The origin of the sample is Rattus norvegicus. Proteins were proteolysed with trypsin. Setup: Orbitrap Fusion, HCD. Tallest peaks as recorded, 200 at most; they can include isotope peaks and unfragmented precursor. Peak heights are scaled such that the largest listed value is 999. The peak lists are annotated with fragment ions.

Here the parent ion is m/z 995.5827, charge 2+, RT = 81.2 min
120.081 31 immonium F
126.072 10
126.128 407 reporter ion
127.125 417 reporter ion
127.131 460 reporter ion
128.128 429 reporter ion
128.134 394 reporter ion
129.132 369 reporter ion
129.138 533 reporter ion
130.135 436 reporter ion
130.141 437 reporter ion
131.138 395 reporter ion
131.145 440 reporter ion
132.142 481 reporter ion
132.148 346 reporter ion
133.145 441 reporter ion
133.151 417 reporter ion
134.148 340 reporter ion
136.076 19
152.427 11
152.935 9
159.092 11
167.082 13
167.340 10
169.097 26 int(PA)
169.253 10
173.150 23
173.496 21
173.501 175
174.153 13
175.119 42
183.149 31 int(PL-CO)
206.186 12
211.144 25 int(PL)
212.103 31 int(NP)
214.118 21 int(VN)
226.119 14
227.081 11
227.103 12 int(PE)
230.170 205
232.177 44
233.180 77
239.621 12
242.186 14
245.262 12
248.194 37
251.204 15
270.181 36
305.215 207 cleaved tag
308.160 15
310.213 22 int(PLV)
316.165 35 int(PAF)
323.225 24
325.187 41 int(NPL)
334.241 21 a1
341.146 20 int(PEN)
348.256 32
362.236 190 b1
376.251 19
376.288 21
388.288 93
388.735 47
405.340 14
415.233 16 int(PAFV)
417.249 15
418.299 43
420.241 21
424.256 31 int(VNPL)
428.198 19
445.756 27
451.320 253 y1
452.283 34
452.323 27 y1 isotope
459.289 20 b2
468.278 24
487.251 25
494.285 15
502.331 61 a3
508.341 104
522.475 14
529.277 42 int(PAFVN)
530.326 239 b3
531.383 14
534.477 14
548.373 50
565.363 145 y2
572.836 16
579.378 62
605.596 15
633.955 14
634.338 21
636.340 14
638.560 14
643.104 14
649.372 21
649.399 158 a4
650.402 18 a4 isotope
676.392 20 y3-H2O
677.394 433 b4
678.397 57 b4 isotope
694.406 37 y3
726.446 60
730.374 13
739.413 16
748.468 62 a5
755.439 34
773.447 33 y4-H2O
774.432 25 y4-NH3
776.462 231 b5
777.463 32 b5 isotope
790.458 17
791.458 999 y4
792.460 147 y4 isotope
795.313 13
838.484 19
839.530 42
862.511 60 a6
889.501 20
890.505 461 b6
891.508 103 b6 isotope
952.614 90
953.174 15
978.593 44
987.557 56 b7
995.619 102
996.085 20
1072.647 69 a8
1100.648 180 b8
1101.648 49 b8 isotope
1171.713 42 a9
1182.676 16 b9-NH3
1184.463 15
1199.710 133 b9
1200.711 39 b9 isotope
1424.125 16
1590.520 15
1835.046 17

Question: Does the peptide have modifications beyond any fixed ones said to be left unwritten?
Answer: Yes. Mods: a TMTpro tag on the N-terminus and a TMTpro tag on K13.

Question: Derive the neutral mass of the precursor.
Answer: 1989.151 Da = 2 × (m/z − 1.00728).

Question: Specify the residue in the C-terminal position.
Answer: Lysine, symbol K.

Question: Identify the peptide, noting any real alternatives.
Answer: [TMTpro]-GPAFVNPLVPENK[TMTpro]
Confidence: 0.99
Next best: -

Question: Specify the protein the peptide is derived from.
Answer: Acyl-CoA thioesterase 9 (Acot9, F7ETS0), residues 218 to 230.

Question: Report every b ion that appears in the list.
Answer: b1, b2, b3, b4, b5, b6, b7, b8 and b9.